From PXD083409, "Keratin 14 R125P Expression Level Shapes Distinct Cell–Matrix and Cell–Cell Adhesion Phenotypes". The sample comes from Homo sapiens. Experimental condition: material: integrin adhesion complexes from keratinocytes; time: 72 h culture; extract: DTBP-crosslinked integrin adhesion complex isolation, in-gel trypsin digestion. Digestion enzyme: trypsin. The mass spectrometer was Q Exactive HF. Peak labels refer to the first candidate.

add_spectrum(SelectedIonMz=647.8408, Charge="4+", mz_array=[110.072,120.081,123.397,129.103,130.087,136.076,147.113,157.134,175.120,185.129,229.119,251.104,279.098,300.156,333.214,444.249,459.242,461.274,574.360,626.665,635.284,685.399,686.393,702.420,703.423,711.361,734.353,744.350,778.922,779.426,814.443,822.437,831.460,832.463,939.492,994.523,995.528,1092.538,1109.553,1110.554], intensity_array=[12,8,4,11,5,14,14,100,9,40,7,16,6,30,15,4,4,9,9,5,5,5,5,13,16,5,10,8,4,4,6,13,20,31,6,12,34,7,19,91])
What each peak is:
immonium H 110.072
immonium F 120.081
y(1) 175.120
y(16)³⁺ 626.665
b(7) 711.361
y(6) 744.350
y(13)²⁺ 778.922
y(13)²⁺ M+1 779.426
y(14)²⁺ 822.437
y(16)²⁺ 939.492
y(17)-H2O²⁺ 994.523
y(9)-H2O 1110.554
Top hit: FGAHLGQPHSTTIIIRDPDELDR
Conf.: 60%
Could also be: none of these (40%)
Precursor neutral mass: 2587.334 Da